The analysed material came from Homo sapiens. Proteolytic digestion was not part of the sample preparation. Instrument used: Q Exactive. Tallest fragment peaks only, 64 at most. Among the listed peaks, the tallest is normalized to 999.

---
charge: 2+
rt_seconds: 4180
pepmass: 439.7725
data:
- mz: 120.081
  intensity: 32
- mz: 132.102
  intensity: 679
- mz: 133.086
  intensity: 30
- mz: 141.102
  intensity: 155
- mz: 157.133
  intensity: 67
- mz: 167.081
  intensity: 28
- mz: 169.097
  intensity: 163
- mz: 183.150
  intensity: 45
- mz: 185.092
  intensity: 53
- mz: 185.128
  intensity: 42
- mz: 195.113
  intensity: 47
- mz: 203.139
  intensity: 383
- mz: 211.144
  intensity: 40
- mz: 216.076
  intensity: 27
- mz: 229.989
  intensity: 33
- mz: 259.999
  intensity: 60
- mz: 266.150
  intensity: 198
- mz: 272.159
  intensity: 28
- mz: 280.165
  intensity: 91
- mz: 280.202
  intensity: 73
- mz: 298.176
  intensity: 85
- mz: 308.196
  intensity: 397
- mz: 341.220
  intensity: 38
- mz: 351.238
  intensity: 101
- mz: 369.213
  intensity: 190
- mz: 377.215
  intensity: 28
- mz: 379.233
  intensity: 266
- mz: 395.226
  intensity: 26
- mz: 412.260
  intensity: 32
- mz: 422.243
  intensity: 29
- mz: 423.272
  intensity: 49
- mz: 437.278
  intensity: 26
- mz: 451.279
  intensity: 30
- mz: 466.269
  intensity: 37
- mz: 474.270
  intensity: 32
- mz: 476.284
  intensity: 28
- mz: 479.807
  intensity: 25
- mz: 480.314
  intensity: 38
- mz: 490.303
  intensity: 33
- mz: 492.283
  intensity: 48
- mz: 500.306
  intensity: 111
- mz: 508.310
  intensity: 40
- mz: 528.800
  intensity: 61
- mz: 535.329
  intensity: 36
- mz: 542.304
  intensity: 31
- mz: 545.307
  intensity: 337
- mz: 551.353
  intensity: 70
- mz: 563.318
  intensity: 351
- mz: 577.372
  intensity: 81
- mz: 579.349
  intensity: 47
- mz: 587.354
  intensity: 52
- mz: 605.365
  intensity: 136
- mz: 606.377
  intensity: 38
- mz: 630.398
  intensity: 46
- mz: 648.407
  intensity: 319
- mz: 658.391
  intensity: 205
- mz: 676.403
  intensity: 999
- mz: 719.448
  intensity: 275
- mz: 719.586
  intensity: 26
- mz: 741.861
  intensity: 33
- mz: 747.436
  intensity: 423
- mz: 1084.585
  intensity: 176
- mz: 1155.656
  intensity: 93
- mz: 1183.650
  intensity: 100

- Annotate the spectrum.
  132.102 y(1) +L | 203.139 y(2) +A | 500.306 y(5) +PSL | 169.097 b(2) +AP | 266.150 b(3) +P | 379.233 b(4) +L | 476.284 b(5) +P | 563.318 b(6) +S | 676.403 b(7) +L | 747.436 b(8) +A | 185.128 y(2)-H2O | 545.307 b(6)-H2O | 658.391 b(7)-H2O | 141.102 a(2) | 351.238 a(4) | 648.407 a(7) | 719.448 a(8) | 167.081 int PS-H2O | 183.150 int PL-CO | 185.092 int PS | 195.113 int PP | 211.144 int PL | 272.159 int SLA | 280.165 int LPS-H2O | 298.176 int LPS | 308.196 int PPL | 369.213 int PSLA | 395.226 int PLPS | 492.283 int PPLPS | 508.310 int PLPSL | 579.349 int PLPSLA | 605.365 int PPLPSL

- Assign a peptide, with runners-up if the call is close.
  APPLPSLAL [very high, 99%]

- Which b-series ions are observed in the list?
  b2, b3, b4, b5, b6, b7 and b8.

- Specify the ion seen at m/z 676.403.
  Ion: b(7). m/z: 676.403. Corresponds to the first 7 residues (APPLPSL), charge 1+.

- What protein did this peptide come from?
  A-kinase anchor protein 1, mitochondrial (AKAP1, Q92667), residues 685 to 693.